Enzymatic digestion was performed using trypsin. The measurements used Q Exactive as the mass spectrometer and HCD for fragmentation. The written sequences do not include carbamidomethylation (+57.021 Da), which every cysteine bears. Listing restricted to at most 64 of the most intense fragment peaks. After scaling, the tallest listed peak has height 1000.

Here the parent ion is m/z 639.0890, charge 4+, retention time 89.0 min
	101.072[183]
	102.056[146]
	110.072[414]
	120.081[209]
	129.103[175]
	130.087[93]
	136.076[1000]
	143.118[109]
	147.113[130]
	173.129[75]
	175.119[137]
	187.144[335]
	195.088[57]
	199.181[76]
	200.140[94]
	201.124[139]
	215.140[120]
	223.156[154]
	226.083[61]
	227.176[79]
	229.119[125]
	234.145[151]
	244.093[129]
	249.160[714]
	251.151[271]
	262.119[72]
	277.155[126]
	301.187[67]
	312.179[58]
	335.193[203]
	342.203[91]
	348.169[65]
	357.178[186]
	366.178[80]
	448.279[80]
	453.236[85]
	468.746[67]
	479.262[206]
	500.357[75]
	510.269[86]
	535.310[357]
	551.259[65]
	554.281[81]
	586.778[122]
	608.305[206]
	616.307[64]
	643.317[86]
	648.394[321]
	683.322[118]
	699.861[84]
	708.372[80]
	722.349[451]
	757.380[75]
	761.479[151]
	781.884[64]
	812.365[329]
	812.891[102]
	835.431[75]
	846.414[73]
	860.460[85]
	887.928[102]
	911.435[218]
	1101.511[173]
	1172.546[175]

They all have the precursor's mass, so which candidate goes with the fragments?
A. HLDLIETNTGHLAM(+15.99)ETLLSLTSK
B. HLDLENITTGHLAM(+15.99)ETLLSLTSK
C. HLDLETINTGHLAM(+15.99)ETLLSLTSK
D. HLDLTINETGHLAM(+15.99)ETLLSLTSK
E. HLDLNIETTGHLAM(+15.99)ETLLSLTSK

Answer B: HLDLENITTGHLAM(+15.99)ETLLSLTSK. The b and y ions that match come to 15 for A, 18 for B, 16 for C, 15 for D and 16 for E.

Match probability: 0.99
Marked peaks: 722.349 b6 | 110.072 immonium H | 535.310 y5 | 648.394 y6 | 251.151 b2 | 479.262 b4 | 608.305 b5 | 335.193 y3 | 357.178 int(LEN) | 129.103 y1-H2O | 223.156 a2 | 761.479 y7 | 234.145 y2 | 102.056 immonium E | 147.113 y1 | 887.928 b16-H2O 2+ | 130.087 y1-NH3 | 342.203 int(LDL) | 699.861 b13-NH3 2+ | 448.279 y4 | 708.372 b13 2+ | 366.178 b3 | 835.431 b7 | 846.414 b15 2+ | 468.746 b8 2+ | 348.169 b3-H2O | 781.884 b14 2+ | 616.307 b11 2+